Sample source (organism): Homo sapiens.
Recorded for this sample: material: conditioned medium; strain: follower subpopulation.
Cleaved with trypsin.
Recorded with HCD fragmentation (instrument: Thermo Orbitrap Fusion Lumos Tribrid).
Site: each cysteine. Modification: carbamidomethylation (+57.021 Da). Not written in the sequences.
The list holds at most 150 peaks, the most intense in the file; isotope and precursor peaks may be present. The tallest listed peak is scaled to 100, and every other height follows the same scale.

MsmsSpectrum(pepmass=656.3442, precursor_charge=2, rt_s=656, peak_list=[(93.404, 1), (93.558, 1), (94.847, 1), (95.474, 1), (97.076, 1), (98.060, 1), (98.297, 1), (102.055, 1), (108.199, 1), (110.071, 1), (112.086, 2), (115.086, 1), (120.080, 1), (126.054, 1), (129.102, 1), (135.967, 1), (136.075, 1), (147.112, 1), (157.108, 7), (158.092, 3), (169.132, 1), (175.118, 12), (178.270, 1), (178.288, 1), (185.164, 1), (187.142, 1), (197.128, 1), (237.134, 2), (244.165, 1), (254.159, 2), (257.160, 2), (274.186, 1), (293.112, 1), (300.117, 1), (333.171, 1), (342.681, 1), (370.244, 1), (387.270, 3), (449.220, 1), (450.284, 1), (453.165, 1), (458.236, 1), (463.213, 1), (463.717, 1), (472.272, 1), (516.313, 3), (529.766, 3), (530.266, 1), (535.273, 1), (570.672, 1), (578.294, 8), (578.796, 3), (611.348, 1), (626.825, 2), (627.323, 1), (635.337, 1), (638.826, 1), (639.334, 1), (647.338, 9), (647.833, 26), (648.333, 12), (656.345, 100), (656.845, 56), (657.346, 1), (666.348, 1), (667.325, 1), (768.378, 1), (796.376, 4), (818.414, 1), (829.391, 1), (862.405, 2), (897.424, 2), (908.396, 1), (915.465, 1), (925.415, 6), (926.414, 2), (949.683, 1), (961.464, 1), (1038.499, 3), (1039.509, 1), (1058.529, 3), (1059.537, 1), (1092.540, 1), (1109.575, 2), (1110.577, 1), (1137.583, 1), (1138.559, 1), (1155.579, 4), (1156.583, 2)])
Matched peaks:
ion	m/z
y1	175.118
y2	274.186
y3	387.270
y4	516.313
y7	862.405
y9	1058.529
y9++	529.766
y10	1155.579
y10++	578.294
b2	254.159
b4	450.284
b7	796.376
b8	925.415
b8++	463.213
b9	1038.499
y1-H2O	157.108
y1-NH3	158.092
y2-NH3	257.160
y3-NH3	370.244
y10-NH3	1138.559
b2-NH3	237.134
b8-NH3	908.396
a7	768.378
a8	897.424
precursor-H2O++	647.338
precursor-NH3++	647.833
precursor++	656.345
int(PV-CO)	169.132
int(PV)	197.128
immonium E	102.055
immonium R-NH3	112.086
b8++ isotope	463.717
y9++ isotope	530.266
y10++ isotope	578.796
precursor-NH3++ isotope	648.333
precursor++ isotope	656.845
precursor++ 2nd isotope	657.346
b8 isotope	926.414
b9 isotope	1039.509
y9 isotope	1059.537
y10 isotope	1156.583
Candidate peptides:
- RPPVGCEELVR | 99%
Mods: only the fixed ones
Monoisotopic mass: 1310.6765 Da
Explained intensity: 88%
Organism: Homo sapiens
Precursor neutral mass: 1310.674 Da
Termini: one end was not made by the enzyme